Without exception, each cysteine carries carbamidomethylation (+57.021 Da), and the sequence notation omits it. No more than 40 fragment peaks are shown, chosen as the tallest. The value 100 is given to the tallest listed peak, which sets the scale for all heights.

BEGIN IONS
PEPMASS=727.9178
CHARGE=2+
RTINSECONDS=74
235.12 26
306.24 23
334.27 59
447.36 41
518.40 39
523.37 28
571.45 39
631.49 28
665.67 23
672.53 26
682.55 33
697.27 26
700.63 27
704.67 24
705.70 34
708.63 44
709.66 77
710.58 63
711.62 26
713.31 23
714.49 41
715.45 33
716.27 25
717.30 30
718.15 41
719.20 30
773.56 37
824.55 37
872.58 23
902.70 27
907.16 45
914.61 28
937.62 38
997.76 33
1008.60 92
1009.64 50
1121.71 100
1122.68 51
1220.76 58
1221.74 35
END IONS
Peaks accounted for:
mz,ion
523.37,y5
824.55,y8 +TSI
937.62,y9 +L
1008.60,y10 +A
1121.71,y11 +I
1220.76,y12 +V
235.12,b2 +(+26.02)-HA
334.27,b3 +V
447.36,b4 +I
518.40,b5 +A
631.49,b6 +L
714.49,b7-H2O
914.61,b9-H2O
306.24,a3
1009.64,y10 13C
1122.68,y11 13C
1221.74,y12 13C
Proposed peptide: (+26.02)-HAVIALTSIYGVGK (prob. 35%) / other (prob. 65%)
Precursor neutral mass: 1453.821 Da

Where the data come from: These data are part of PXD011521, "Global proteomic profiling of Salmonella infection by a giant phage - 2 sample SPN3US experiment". The sample was digested using trypsin. Data acquired on LTQ Orbitrap Velos. Fragments were measured at unit resolution, so match them within 0.5 m/z.